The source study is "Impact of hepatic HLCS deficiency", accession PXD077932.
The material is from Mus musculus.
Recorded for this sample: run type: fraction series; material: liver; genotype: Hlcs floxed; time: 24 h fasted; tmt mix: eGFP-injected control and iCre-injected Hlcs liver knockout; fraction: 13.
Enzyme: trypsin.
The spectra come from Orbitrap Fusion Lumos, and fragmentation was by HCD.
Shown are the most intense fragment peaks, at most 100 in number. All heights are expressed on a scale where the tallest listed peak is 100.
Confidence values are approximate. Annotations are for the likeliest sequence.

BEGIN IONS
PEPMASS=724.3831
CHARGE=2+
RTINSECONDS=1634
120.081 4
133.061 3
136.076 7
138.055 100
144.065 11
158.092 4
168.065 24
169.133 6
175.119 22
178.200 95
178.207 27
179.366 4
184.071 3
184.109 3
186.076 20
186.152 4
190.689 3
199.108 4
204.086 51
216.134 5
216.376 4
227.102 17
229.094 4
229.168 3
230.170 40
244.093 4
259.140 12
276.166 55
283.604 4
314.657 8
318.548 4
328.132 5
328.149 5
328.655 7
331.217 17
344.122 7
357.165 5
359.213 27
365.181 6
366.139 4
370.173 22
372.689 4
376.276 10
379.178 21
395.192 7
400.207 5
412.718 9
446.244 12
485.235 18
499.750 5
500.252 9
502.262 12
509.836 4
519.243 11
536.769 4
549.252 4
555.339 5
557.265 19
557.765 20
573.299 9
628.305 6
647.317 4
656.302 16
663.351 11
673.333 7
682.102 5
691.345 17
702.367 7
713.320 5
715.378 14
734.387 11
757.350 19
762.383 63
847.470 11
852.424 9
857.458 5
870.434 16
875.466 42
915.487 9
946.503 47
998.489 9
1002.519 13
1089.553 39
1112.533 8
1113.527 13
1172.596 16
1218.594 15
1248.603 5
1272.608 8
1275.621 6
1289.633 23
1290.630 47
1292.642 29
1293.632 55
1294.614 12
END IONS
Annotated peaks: 175.119 (y1), 276.166 (y2), 502.262 (y4), 573.299 (y5), 915.487 (y9), 1002.519 (y10), 1089.553 (y11), 359.213 (b1), 446.244 (b2), 691.345 (b5), 762.383 (b6), 875.466 (b7), 946.503 (b8), 1172.596 (b10), 158.092 (y1-NH3), 259.140 (y2-NH3), 485.235 (y4-NH3), 536.769 (y11-NH3^2), 673.333 (b5-H2O), 857.458 (b7-H2O), 331.217 (a1), 663.351 (a5), 734.387 (a6), 847.470 (a7), 715.378 (parent-H2O^2), 328.149 (int. PET), 230.170 (tag ion)
Putative IDs: {"(+229.16)-ESSGTAIAPETR": 0.99}
Modifications: a TMT 6/10/11-plex tag on the N-terminus
Calculated mass: 1446.7517 Da
Species: Mus musculus
Observed mass: 1446.752 Da
Residues the ladder does not order: G4-T5, P9-E10